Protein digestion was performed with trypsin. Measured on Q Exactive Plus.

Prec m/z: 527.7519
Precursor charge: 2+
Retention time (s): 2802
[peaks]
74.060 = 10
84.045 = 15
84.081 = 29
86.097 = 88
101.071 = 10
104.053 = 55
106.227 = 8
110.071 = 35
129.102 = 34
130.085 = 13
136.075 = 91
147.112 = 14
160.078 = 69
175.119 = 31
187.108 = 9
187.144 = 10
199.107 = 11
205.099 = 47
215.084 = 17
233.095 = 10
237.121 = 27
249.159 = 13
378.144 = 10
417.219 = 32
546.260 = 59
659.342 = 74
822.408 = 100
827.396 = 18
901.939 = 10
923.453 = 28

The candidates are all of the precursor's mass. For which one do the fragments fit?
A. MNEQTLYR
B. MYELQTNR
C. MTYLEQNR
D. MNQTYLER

C
Matched b and y ions stand at 2 for A, 2 for B, 7 for C and 2 for D.

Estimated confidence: secure, 99%
Peak annotations:
822.408 → y6
136.075 → Imm-Y
86.097 → Imm-L/I
659.342 → y5
546.260 → y4
104.053 → Imm-M
205.099 → a2
417.219 → y3
175.119 → y1
923.453 → y7
215.084 → b2-H2O
84.045 → Imm-E-H2O
74.060 → Imm-T
233.095 → b2
101.071 → Imm-Q
378.144 → b3-H2O